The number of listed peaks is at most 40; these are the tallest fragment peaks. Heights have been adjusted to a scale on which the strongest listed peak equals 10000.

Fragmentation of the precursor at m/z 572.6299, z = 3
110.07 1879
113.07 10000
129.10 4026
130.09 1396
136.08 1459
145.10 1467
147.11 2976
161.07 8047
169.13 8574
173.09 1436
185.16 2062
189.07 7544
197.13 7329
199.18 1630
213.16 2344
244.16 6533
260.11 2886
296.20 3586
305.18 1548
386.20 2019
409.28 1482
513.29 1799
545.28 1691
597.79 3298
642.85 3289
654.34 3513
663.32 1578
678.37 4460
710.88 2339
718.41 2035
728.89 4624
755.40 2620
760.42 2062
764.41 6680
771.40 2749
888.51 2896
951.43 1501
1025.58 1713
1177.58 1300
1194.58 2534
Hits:
#1 GMATATSAHGLGTAALSAK (confidence 99%)
Mods: none | Molecular formula: C71H122N22O25S | Theoretical neutral mass: 1714.8672 Da | Matched intensity: 48% | Bond coverage: 9 of 18 | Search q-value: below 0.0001 | From protein: Plastidal glycolate/glycerate translocator 1, chloroplastic (AXG93_1335s1050, A0A176W6J8) | Position in protein: 503-521 | Species: Marchantia polymorpha | Neutral mass: 1714.868 Da
Labelled peaks: imm(H) 110.07, y1-H2O 129.10, y1-NH3 130.09, internal AT-CO 145.10, y1 147.11, a2 161.07, internal AT 173.09, b2 189.07, b3 260.11, y3 305.18, y11^2 513.29, y14^2 642.85, y15^2 678.37, y8 718.41, y16^2 728.89, y17-H2O^2 755.40, y17^2 764.41, y10 888.51, y11 1025.58

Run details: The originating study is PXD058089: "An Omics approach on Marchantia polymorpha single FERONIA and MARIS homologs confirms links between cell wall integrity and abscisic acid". Sample species: Marchantia polymorpha. The sample: run type: fraction series; material: thallus with rhizoids; pooled conditions: Tak-1, Tak-2, Mpfer-1, Mpmri-1; extract: strong cation exchange fractionation; fraction: SCX fraction 8. Digested with trypsin. Instrument: Q Exactive Plus, HCD.